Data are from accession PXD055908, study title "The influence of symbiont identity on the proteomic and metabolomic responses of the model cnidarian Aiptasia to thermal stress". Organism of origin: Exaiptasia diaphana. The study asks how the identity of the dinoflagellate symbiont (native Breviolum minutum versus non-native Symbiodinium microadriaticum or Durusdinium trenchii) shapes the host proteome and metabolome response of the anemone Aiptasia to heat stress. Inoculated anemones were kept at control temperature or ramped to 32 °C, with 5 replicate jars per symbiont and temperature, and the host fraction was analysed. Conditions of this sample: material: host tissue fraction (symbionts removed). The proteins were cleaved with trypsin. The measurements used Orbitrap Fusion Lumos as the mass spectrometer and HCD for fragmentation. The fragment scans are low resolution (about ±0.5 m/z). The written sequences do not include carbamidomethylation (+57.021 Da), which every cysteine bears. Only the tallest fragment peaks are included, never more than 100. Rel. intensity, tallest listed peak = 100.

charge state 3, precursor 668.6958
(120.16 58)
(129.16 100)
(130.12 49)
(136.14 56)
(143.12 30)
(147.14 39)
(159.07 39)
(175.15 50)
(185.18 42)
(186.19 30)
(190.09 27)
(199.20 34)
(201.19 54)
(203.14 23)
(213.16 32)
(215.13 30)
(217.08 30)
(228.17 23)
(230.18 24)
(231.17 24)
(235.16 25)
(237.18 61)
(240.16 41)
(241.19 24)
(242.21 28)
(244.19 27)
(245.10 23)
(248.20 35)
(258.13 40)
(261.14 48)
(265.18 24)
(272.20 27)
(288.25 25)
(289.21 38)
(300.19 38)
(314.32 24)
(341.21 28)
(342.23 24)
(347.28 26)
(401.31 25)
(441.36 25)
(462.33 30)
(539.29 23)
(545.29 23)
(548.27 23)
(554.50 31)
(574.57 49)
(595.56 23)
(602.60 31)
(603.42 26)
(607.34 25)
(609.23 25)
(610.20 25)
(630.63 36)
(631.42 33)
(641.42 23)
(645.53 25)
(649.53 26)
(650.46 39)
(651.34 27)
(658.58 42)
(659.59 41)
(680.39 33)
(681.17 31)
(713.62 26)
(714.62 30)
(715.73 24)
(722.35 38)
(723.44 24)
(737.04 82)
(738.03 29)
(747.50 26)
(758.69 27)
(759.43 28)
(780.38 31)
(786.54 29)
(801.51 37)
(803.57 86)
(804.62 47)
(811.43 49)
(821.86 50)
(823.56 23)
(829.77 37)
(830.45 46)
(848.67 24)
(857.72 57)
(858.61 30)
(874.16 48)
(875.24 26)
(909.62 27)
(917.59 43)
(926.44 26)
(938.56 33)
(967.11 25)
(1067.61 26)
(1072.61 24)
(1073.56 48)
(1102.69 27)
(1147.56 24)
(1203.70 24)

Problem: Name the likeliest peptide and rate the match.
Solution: EQTESILTGKNPGTFLIR
Confidence in the match: almost certain, 99%

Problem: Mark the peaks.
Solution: {"120.16": "imm. F", "175.15": "y(1)", "230.18": "a(2)", "258.13": "b(2)", "288.25": "y(2)", "341.21": "b(3)-H2O", "401.31": "y(3)", "548.27": "y(4)", "602.60": "y(11)++", "649.53": "y(5)", "759.43": "y(14)++", "786.54": "y(7)-NH3", "801.51": "b(7)", "803.57": "y(7)", "804.62": "y(7) isotope", "823.56": "y(15)++", "874.16": "y(16)++", "917.59": "y(8)", "1102.69": "y(10)", "1203.70": "y(11)"}

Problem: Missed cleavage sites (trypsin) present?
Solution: After K10; 1 in total.